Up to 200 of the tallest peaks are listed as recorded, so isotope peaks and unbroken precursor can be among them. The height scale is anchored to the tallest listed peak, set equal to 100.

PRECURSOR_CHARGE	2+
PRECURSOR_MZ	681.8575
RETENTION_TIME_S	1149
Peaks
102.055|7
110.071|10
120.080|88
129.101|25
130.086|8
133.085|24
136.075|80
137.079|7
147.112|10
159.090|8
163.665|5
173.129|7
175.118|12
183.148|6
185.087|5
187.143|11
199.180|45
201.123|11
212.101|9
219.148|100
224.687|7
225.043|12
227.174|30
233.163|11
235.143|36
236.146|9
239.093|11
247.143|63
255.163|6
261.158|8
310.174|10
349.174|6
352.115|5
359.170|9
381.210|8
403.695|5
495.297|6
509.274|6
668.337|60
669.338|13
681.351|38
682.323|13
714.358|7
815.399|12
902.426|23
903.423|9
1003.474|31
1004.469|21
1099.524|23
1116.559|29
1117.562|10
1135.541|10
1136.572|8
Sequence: VFLTSFPNFYK (prob. 99%)
Molecular formula: C69H95N13O16; Calculated mass: 1361.7020 Da; Precursor mass error: -1.1 ppm; Cleavages seen: 7 of 10; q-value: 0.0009; Organism: Dictyostelium discoideum
Peak annotations: 120.080: imm. F | 129.101: y1-18 | 130.086: y1-17 | 136.075: imm. Y | 137.079: imm. Y 13C | 147.112: y1 | 212.101: int PN | 219.148: a2 | 233.163: int FL-28 | 247.143: b2 | 261.158: int FL | 310.174: y2 | 359.170: int FPN | 668.337: y5 | 669.338: y5 13C | 815.399: y6 | 902.426: y7 | 903.423: y7 13C | 1003.474: y8 | 1099.524: y9-17 | 1116.559: y9 | 1117.562: y9 13C

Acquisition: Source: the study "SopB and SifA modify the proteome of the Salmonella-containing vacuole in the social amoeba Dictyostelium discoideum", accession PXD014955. Species listed for the study: Dictyostelium discoideum and Salmonella enterica subsp. enterica serovar Typhimurium str. 14028S. Sample conditions: fraction: gel slice 2. Digestion protease: trypsin. Precursors were fragmented using HCD; instrument: Q Exactive.